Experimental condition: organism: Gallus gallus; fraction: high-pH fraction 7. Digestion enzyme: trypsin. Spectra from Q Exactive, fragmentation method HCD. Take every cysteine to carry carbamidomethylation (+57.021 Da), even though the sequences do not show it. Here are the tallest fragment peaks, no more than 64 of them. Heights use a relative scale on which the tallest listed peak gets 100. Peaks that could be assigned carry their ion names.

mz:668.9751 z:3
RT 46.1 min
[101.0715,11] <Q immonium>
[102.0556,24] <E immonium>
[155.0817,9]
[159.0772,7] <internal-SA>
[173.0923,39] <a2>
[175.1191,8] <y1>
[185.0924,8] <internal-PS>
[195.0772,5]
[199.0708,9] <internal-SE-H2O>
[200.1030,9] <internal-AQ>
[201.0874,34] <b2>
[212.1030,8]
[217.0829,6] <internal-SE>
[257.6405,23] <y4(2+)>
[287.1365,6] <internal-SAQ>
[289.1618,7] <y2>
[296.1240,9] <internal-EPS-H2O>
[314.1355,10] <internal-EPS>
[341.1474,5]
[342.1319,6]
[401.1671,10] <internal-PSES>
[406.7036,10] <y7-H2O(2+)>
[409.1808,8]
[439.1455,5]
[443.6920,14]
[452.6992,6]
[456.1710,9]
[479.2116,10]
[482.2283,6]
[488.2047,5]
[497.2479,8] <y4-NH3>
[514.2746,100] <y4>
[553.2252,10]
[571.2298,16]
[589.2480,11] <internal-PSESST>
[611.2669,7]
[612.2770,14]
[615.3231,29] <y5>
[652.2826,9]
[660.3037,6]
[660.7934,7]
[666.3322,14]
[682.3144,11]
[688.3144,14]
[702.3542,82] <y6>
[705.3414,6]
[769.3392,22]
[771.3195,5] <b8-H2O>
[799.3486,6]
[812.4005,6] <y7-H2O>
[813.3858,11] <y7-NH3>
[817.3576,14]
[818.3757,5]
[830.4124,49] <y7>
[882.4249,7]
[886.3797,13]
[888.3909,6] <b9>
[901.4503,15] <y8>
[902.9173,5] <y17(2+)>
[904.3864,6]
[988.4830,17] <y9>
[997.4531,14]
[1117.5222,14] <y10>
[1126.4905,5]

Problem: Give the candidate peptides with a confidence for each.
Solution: AEPSESSTVESAQSTPQNR
Certainty: high
Likely interfering peptide: NPEDLSAETM(+15.99)SK (2+), giving 212.1030: b2 | 341.1474: b3 | 456.1710: b4 | 482.2283: y4 | 611.2669: y5 | 769.3392: y7 | 882.4249: y8 | 997.4531: y9 | 1126.4905: y10